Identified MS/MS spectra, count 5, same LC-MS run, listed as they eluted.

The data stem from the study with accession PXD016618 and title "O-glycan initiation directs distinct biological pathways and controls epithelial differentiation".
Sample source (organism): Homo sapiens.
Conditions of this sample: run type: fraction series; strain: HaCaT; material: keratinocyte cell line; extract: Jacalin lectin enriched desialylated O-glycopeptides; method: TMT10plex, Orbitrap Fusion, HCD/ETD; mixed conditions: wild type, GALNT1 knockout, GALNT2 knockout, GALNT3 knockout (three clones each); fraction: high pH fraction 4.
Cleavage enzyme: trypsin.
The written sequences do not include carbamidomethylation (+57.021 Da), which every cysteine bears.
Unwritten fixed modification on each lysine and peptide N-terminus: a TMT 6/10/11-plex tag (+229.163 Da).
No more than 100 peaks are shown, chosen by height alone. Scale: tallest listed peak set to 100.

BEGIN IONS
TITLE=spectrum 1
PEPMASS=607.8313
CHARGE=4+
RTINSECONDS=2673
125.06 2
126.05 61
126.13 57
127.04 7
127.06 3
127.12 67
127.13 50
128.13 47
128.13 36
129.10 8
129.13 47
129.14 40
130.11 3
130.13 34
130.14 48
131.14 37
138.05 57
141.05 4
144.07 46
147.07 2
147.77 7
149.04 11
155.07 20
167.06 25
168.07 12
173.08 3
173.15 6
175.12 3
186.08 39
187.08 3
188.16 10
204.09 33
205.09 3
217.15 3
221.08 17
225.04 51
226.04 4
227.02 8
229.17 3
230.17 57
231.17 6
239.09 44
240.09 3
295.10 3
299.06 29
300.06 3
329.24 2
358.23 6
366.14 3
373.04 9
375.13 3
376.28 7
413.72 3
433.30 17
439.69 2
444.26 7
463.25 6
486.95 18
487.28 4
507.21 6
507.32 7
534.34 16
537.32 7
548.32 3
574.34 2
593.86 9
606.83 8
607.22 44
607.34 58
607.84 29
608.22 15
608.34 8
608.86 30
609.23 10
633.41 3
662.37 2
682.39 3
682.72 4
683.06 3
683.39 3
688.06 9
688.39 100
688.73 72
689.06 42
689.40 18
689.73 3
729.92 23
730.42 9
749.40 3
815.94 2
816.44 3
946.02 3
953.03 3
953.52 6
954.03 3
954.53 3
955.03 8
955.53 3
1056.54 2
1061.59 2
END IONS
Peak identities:
- 376.28: y1+
- 433.30: y2+
- 217.15: y2++
- 548.32: y3+
- 662.37: y4+
- 749.40: y5+
- 358.23: b1+
- 537.32: b5++
- 593.86: b6++
- 815.94: b10++
- 729.92: y9-NH3++
- 138.05: ox HexNAc fragment
- 144.07: ox HexNAc fragment
- 168.07: ox HexNAc-2H2O
- 186.08: ox HexNAc-H2O
- 204.09: ox HexNAc
- 366.14: ox HexHexNAc
- 688.39: Y0+++
- 230.17: cleaved tag
- 126.13: reporter
- 127.12: reporter
- 127.13: reporter
- 128.13: reporter
- 128.13: reporter
- 129.13: reporter
- 129.14: reporter
- 130.13: reporter
- 130.14: reporter
- 131.14: reporter
- 187.08: ox HexNAc-H2O iso1
- 205.09: ox HexNAc iso1
- 231.17: cleaved tag iso1
- 688.73: Y0+++ iso1
- 689.06: Y0+++ iso2
- 689.40: Y0+++ iso3
- 730.42: y9-NH3++ iso1
- 816.44: b10++ iso1
Assignment: QETQKIQSNDGK and O-linked sugar of composition HexNAc1Hex1 (+365.132 Da), position not fixed by the fragments
Posterior probability: 90%
Alternative assignments: nothing close

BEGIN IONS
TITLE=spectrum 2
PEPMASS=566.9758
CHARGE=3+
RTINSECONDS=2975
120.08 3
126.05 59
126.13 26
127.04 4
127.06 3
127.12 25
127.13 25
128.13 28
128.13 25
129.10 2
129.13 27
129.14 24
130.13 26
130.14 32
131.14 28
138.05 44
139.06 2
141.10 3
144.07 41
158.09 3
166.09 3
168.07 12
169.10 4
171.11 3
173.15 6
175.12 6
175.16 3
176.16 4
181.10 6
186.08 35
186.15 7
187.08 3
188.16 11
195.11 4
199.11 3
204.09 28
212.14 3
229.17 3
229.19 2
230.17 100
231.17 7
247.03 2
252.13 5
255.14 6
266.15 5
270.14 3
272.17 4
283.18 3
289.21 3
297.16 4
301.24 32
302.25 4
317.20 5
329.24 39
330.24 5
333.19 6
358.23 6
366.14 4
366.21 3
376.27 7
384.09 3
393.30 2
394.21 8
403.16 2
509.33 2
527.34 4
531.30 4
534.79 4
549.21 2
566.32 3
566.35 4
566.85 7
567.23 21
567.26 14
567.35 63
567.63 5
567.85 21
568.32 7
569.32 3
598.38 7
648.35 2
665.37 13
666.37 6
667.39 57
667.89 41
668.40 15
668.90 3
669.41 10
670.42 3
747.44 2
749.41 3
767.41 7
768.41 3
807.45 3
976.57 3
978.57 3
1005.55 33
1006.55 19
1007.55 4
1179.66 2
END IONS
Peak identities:
- 175.12: y1+
- 272.17: y2+
- 665.37: y6+
- 333.19: y6++
- 807.45: y8+
- 1005.55: y10+
- 329.24: b1+
- 527.34: b3+
- 598.38: b4+
- 669.41: b5+
- 158.09: y1-NH3+
- 255.14: y2-NH3+
- 648.35: y6-NH3+
- 509.33: b3-H2O+
- 301.24: a1+
- 138.05: ox HexNAc fragment
- 144.07: ox HexNAc fragment
- 168.07: ox HexNAc-2H2O
- 186.08: ox HexNAc-H2O
- 204.09: ox HexNAc
- 366.14: ox HexHexNAc
- 667.39: Y0++
- 141.10: int AP-CO
- 169.10: int AP
- 171.11: int PT-CO
- 181.10: int PT-H2O
- 195.11: int PP
- 199.11: int PT
- 252.13: int PTA-H2O
- 266.15: int APP
- 270.14: int PTA
- 297.16: int PAQ
- 394.21: int PPAQ
- 230.17: cleaved tag
- 126.13: reporter
- 127.12: reporter
- 127.13: reporter
- 128.13: reporter
- 128.13: reporter
- 129.13: reporter
- 129.14: reporter
- 130.13: reporter
- 130.14: reporter
- 131.14: reporter
- 139.06: ox HexNAc fragment iso1
- 187.08: ox HexNAc-H2O iso1
- 231.17: cleaved tag iso1
- 302.25: a1+ iso1
- 330.24: b1+ iso1
- 666.37: y6+ iso1
- 667.89: Y0++ iso1
- 668.40: Y0++ iso2
- 668.90: Y0++ iso3
- 670.42: b5+ iso1
- 1006.55: y10+ iso1
- 1007.55: y10+ iso2
Assignment: VPT[Glycan:O-HexNAc1Hex1]AAPPAQPR
Posterior probability: 90%
Alternative assignments: nothing close
From protein: Alpha-1,3-mannosyl-glycoprotein 2-beta-N-acetylglucosaminyltransferase (MGAT1, P26572) | Protein positions: 86-96

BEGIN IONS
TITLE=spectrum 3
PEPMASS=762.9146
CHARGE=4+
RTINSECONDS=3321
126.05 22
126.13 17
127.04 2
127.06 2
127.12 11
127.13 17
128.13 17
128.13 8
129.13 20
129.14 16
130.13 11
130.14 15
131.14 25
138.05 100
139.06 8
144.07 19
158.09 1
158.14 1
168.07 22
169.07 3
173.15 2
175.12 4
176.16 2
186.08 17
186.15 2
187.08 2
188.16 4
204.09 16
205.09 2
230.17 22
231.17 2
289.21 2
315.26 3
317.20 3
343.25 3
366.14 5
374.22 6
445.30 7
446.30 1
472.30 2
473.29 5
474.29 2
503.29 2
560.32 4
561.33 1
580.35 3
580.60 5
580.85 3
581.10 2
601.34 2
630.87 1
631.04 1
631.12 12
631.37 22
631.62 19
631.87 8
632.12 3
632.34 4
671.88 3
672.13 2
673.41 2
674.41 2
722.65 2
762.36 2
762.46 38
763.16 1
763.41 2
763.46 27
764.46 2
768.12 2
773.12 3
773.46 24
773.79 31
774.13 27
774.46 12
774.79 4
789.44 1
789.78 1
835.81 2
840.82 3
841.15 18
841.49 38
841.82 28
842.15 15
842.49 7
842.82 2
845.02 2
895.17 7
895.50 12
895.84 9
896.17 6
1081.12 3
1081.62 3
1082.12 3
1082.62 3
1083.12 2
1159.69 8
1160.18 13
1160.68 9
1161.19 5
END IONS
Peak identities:
- 175.12: y1+
- 503.29: y5+
- 632.34: y6+
- 343.25: b1+
- 472.30: b2+
- 601.34: b3+
- 158.09: y1-NH3+
- 315.26: a1+
- 138.05: ox HexNAc fragment
- 144.07: ox HexNAc fragment
- 168.07: ox HexNAc-2H2O
- 186.08: ox HexNAc-H2O
- 204.09: ox HexNAc
- 366.14: ox HexHexNAc
- 580.35: Y0++++
- 631.12: Y1++++
- 773.46: Y0+++
- 841.15: Y1+++
- 1159.69: Y0++
- 230.17: cleaved tag
- 126.13: reporter
- 127.12: reporter
- 127.13: reporter
- 128.13: reporter
- 128.13: reporter
- 129.13: reporter
- 129.14: reporter
- 130.13: reporter
- 130.14: reporter
- 131.14: reporter
- 139.06: ox HexNAc fragment iso1
- 169.07: ox HexNAc-2H2O iso1
- 187.08: ox HexNAc-H2O iso1
- 205.09: ox HexNAc iso1
- 231.17: cleaved tag iso1
- 580.60: Y0++++ iso1
- 580.85: Y0++++ iso2
- 581.10: Y0++++ iso3
- 631.37: Y1++++ iso1
- 631.62: Y1++++ iso2
- 631.87: Y1++++ iso3
- 773.79: Y0+++ iso1
- 774.13: Y0+++ iso2
- 774.46: Y0+++ iso3
- 841.49: Y1+++ iso1
- 841.82: Y1+++ iso2
- 842.15: Y1+++ iso3
- 1160.18: Y0++ iso1
- 1160.68: Y0++ iso2
- 1161.19: Y0++ iso3
Assignment: IEEVTKKGNEAVASR with O-linked sugar of composition HexNAc2Hex2 (+730.264 Da) (unlocalised)
Posterior probability: 90%
Alternative assignments: nothing close

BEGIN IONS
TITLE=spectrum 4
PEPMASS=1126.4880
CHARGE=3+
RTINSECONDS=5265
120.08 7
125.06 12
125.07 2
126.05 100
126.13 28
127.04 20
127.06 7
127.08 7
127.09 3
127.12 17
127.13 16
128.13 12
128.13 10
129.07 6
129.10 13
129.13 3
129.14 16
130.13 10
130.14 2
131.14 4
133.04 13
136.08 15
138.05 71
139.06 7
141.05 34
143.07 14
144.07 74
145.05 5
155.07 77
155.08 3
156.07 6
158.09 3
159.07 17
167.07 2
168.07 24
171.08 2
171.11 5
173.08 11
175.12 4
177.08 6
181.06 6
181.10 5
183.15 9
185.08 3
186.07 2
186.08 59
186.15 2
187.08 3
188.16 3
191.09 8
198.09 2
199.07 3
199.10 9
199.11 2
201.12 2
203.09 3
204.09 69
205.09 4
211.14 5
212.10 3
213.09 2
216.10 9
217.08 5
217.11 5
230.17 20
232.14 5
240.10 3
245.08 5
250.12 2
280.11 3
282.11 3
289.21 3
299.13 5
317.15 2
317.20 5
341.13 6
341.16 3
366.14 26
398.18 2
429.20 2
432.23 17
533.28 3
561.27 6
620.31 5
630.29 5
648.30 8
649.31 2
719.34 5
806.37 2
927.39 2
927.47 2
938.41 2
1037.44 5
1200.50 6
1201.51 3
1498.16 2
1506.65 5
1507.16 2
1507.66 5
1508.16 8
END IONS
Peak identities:
- 175.12: y1+
- 232.14: y2+
- 317.20: b1+
- 432.23: b2+
- 561.27: b3+
- 648.30: b4+
- 719.34: b5+
- 806.37: b6+
- 1037.44: b8+
- 1200.50: b9+
- 158.09: y1-NH3+
- 630.29: b4-H2O+
- 289.21: a1+
- 533.28: a3+
- 620.31: a4+
- 138.05: ox HexNAc fragment
- 144.07: ox HexNAc fragment
- 168.07: ox HexNAc-2H2O
- 186.08: ox HexNAc-H2O
- 204.09: ox HexNAc
- 366.14: ox HexHexNAc
- 1506.65: Y0++
- 171.11: int PT-CO
- 181.10: int PT-H2O
- 183.15: int PL-CO
- 199.07: int ES-H2O
- 199.11: int PT
- 211.14: int PL
- 217.08: int ES
- 245.08: int DE
- 120.08: F immonium
- 133.04: C(cam) immonium
- 136.08: Y immonium
- 230.17: cleaved tag
- 126.13: reporter
- 127.12: reporter
- 127.13: reporter
- 128.13: reporter
- 128.13: reporter
- 129.13: reporter
- 129.14: reporter
- 130.13: reporter
- 130.14: reporter
- 131.14: reporter
- 139.06: ox HexNAc fragment iso1
- 187.08: ox HexNAc-H2O iso1
- 205.09: ox HexNAc iso1
- 649.31: b4+ iso1
- 1201.51: b9+ iso1
- 1507.16: Y0++ iso1
- 1507.66: Y0++ iso2
- 1508.16: Y0++ iso3
Assignment: SDESASCAYPTCFPLTQFTCNNGR with O-linked sugar of composition HexNAc1Hex1 (+365.132 Da); the site is not settled
Posterior probability: 90%
Alternative assignments: nothing close

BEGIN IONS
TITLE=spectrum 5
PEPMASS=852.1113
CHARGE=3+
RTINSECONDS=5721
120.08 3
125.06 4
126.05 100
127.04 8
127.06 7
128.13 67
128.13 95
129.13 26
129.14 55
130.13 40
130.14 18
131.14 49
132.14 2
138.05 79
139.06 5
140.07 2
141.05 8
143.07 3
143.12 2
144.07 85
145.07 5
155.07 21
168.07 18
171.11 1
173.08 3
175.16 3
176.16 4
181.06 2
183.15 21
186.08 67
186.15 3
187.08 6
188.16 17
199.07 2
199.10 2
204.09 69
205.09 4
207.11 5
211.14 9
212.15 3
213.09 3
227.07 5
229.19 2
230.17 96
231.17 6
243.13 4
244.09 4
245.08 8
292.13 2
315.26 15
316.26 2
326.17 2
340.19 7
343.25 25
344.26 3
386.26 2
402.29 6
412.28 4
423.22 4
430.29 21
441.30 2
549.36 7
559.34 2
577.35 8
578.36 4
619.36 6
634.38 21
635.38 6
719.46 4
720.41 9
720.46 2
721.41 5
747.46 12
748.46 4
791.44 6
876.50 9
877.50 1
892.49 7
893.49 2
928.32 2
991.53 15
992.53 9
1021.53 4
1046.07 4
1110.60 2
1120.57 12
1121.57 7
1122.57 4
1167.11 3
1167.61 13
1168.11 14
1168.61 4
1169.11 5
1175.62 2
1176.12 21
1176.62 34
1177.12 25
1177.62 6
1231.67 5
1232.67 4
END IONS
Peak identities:
- 619.36: y3+
- 720.41: y4+
- 791.44: y5+
- 892.49: y6+
- 1021.53: y7+
- 1231.67: y9+
- 343.25: b1+
- 430.29: b2+
- 577.35: b3+
- 634.38: b4+
- 747.46: b5+
- 876.50: b6+
- 991.53: b7+
- 1120.57: b8+
- 244.09: y2-H2O+
- 245.08: y2-NH3+
- 412.28: b2-H2O+
- 559.34: b3-H2O+
- 315.26: a1+
- 402.29: a2+
- 549.36: a3+
- 719.46: a5+
- 138.05: ox HexNAc fragment
- 144.07: ox HexNAc fragment
- 168.07: ox HexNAc-2H2O
- 186.08: ox HexNAc-H2O
- 204.09: ox HexNAc
- 1176.12: Y0++
- 143.12: int GL-CO
- 171.11: int GL
- 183.15: int PL-CO
- 211.14: int PL
- 243.13: int LE
- 292.13: int SFG
- 340.19: int EPL
- 120.08: F immonium
- 230.17: cleaved tag
- 128.13: reporter
- 128.13: reporter
- 129.13: reporter
- 129.14: reporter
- 130.13: reporter
- 130.14: reporter
- 131.14: reporter
- 132.14: reporter iso1
- 139.06: ox HexNAc fragment iso1
- 145.07: ox HexNAc fragment iso1
- 187.08: ox HexNAc-H2O iso1
- 205.09: ox HexNAc iso1
- 212.15: int PL iso1
- 231.17: cleaved tag iso1
- 316.26: a1+ iso1
- 344.26: b1+ iso1
- 578.36: b3+ iso1
- 635.38: b4+ iso1
- 721.41: y4+ iso1
- 748.46: b5+ iso1
- 877.50: b6+ iso1
- 893.49: y6+ iso1
- 992.53: b7+ iso1
- 1121.57: b8+ iso1
- 1122.57: b8+ iso2
- 1176.62: Y0++ iso1
- 1177.12: Y0++ iso2
- 1177.62: Y0++ iso3
- 1232.67: y9+ iso1
Assignment: LSFGLEDEPLETATKEN, carrying O-linked sugar of composition HexNAc1 (+203.079 Da) at an undetermined site
Posterior probability: 90%
Alternative assignments: nothing close